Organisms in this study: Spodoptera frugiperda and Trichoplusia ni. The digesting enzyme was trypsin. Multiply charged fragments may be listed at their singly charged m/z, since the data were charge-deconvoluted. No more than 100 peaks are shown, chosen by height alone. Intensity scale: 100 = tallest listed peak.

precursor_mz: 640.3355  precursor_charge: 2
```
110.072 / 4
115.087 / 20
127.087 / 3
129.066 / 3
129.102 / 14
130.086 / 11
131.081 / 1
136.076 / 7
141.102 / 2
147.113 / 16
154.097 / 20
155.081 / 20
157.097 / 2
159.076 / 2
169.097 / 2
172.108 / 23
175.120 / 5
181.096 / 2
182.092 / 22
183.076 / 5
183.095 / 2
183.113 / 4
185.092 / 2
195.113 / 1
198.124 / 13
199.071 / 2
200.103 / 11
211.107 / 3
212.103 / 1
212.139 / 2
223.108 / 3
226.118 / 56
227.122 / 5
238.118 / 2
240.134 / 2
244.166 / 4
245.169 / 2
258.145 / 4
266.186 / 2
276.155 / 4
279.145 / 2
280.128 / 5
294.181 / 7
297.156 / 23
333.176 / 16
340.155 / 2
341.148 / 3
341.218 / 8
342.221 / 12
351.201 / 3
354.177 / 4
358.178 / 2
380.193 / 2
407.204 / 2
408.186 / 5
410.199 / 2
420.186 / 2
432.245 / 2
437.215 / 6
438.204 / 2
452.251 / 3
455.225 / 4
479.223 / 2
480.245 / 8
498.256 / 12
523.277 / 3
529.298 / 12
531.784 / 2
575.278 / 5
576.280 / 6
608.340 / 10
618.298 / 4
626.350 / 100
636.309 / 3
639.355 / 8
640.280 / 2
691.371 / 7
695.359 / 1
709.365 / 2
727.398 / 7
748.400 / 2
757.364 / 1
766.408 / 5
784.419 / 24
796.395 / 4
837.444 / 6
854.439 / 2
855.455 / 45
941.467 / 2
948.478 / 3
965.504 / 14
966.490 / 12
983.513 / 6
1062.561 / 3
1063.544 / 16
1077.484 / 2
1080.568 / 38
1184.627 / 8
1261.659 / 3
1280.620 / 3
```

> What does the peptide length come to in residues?
Peptide length = 13 residues.

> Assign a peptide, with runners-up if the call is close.
QAPQAGTPPVGEK
Estimated probability: 0.99

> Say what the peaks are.
626.35 y6, 226.12 int(PQ), 855.46 y9, 1080.57 y11, 784.42 y8, 172.11 a2, 297.16 b3, 182.09 b2-18, 1063.54 y11-17, 333.18 y3, 147.11 y1, 129.10 y1-18, 965.50 y10-18, 198.12 int(PQ-28), 529.30 y5, 966.49 y10-17, 200.10 b2, 130.09 y1-17, 608.34 y6-18, 480.25 int(PPVGE), 727.40 y7, 294.18 int(PPV), 983.51 y10, 837.44 y9-18, 766.41 y8-18, 408.19 b4-17, 280.13 b3-17, 227.12 int(PQ) isotope, 183.08 b2-17, 258.15 y2-18, 455.23 int(PQAGT), 354.18 int(PQAG), 276.16 y2, 636.31 b7-18, 1062.56 y11-18, 351.20 int(PPVG), 129.07 int(AG), 141.10 int(AP-28), 407.20 b4-18, 169.10 int(AP), 531.78 y11-18(2+), 432.25 y4, 157.10 int(VG), 479.22 b5-17, 279.15 b3-18, 159.08 int(GT), 183.10 b2-18 isotope, 131.08 int(GT-28), 195.11 int(PP)

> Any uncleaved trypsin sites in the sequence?
No missed cleavages.

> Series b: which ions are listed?
b2 and b3.

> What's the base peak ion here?
The signal at m/z 626.350 is annotated y6: the last 6 residues (PPVGEK), charge 1+.

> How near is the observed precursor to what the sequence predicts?
Using the theoretical m/z of 640.3357, one obtains an error of -0.3 ppm.